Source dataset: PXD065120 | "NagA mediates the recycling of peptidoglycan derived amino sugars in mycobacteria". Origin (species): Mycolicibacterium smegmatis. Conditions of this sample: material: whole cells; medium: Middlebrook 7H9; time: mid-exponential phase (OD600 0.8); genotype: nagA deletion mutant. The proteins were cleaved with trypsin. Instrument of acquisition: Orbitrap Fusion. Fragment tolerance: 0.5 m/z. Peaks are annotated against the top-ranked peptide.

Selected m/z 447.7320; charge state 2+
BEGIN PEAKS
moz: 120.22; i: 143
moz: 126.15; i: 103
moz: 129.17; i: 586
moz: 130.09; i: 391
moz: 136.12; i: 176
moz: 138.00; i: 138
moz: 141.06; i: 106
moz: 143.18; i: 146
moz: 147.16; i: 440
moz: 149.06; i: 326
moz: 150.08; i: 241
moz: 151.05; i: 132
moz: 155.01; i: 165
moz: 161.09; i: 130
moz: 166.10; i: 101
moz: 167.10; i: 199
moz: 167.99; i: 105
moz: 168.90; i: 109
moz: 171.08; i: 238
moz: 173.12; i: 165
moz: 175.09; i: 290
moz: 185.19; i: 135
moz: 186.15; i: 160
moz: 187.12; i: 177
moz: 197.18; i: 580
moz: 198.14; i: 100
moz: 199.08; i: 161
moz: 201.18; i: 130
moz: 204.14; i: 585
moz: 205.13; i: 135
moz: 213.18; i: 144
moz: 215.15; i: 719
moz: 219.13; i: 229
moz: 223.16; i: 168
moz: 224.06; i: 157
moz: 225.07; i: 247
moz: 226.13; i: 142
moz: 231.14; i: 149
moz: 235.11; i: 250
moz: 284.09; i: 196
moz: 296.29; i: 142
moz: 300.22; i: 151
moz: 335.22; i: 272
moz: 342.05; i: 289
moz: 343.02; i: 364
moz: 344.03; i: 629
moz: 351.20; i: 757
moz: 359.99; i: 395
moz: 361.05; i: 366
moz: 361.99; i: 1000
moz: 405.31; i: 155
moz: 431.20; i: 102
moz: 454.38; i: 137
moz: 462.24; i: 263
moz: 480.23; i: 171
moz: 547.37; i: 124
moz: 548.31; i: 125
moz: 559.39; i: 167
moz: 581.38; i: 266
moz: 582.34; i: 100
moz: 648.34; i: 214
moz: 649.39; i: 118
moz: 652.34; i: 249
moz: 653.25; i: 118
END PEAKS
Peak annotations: 147.16: y1 +K; 204.14: y2 +G; 351.20: y3 +F; 480.23: y4 +E; 581.38: y5 +T; 652.34: y6 +A; 129.17: y1-H2O; 186.15: y2-H2O; 187.12: y2-NH3; 462.24: y4-H2O; 225.07: b2-H2O; 215.15: a2; 120.22: imm(F); 582.34: y5 isotope; 653.25: y6 isotope
What it could be:
1) ELATEFGK - 99%
Monoisotopic mass: 893.4494 Da; Precursor error: -0.0 ppm; Matched intensity: 32%; Bond coverage: 6 of 7; Organism: Mycolicibacterium smegmatis; Observed mass: 893.449 Da